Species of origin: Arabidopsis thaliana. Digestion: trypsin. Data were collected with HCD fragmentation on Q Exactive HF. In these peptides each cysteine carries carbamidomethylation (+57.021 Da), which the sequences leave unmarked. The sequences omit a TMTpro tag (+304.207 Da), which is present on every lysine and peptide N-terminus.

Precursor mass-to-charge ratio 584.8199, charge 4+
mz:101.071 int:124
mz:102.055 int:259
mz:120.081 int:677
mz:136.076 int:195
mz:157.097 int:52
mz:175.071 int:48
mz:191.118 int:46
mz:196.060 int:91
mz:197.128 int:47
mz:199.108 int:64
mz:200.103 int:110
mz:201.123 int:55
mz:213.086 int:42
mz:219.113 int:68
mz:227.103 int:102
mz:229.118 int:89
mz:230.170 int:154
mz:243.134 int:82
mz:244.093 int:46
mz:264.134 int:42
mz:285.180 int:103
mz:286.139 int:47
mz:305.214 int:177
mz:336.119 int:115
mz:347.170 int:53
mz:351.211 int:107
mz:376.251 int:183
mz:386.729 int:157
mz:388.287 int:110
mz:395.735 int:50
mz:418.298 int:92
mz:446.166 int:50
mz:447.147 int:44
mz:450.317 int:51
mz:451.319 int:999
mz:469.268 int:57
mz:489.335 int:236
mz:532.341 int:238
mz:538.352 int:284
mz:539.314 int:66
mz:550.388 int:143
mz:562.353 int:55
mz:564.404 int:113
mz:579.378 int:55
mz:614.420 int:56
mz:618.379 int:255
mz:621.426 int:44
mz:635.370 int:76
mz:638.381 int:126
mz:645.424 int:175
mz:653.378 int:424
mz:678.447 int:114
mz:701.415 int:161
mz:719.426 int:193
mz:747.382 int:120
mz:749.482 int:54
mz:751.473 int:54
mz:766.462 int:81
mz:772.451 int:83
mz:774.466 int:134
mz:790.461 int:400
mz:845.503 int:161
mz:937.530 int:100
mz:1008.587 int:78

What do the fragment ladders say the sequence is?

Converting the precursor at m/z 584.8199 (4+) to neutral mass gives 2335.250 Da.

Stepping through the y ions from the C-terminus, beginning from water plus a proton (19.018):
y1 451.319: +432.301 = K(+304.21)
y2 538.352: +87.033 = S
y3 653.378: +115.026 = D
y4 766.462: +113.084 = L/I
Delta (MH+ - last y): 1569.80 = an open gap

With a proton (1.007) as the starting point, the b ladder from the N-terminus reads:
b1 376.251: +375.244 = A with the terminal +304.21
b2 489.335: +113.084 = L/I
b3 618.379: +129.044 = E
b4 719.426: +101.047 = T
b5 790.461: +71.035 = A
b6 937.530: +147.069 = F

Across the two ladders, b 937.530 to the complement of y 766.462: 633.27 = an open gap

Result: ALETAF<gap 633.27>LDSK, incomplete where a mass is shown. Mass does not tell L from I, so L stands for either.

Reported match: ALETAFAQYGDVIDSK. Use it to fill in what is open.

- AQYGDV: calculated 633.276, observed 633.27
The peptide's calculated mass is 2335.256 Da.

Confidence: 99%
Annotation: 451.319 = y1, 120.081 = F immonium, 653.378 = y3, 790.461 = b5, 538.352 = y2, 102.055 = E immonium, 618.379 = b3, 489.335 = b2, 136.076 = Y immonium, 719.426 = b4, 376.251 = b1, 305.214 = cleaved tag, 701.415 = b4-H2O, 101.071 = Q immonium, 336.119 = internal-YGD, 200.103 = internal-AQ, 937.530 = b6, 229.118 = internal-ID, 772.451 = b5-H2O, 243.134 = internal-LE, 766.462 = y4, 635.370 = y3-H2O, 219.113 = internal-AF, 201.123 = internal-ID-CO, 347.170 = internal-FAQ, 191.118 = internal-AF-CO